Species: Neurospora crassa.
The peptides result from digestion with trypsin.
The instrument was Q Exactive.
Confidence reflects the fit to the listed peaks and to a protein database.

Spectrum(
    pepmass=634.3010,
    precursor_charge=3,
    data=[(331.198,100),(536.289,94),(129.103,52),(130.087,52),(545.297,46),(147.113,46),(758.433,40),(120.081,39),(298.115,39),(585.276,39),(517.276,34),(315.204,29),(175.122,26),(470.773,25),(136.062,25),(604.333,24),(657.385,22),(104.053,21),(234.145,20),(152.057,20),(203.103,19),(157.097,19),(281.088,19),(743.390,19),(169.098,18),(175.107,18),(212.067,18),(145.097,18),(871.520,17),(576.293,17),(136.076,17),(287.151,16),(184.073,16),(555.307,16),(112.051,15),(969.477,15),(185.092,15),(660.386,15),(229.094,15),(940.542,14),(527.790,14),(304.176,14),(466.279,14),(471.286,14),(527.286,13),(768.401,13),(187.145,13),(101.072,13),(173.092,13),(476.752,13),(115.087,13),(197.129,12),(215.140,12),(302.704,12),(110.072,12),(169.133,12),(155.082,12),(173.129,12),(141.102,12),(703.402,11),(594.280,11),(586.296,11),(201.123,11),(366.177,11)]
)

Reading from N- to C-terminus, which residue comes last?
Lysine, symbol K.

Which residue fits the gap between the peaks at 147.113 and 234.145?
That is a gap of 87.032, so it matches serine (S) (residue mass 87.032).

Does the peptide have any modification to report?
Yes, it has phosphorylation on S7.

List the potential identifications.
1. TTFRPAS[Phospho]PEMVSSVPSK (highly likely)

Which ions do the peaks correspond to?
104.05 -> Imm-M, 120.08 -> Imm-F, 129.10 -> y1-H2O, 130.09 -> y1-NH3, 147.11 -> y1, 157.10 -> y3-H2O^2, 175.11 -> a2, 185.09 -> b2-H2O, 203.10 -> b2, 234.15 -> y2, 331.20 -> y3, 586.30 -> b5-NH3, 604.33 -> y6, 703.40 -> y7, 743.39 -> b7-H3PO4, 969.48 -> b9-H3PO4

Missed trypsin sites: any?
It has none.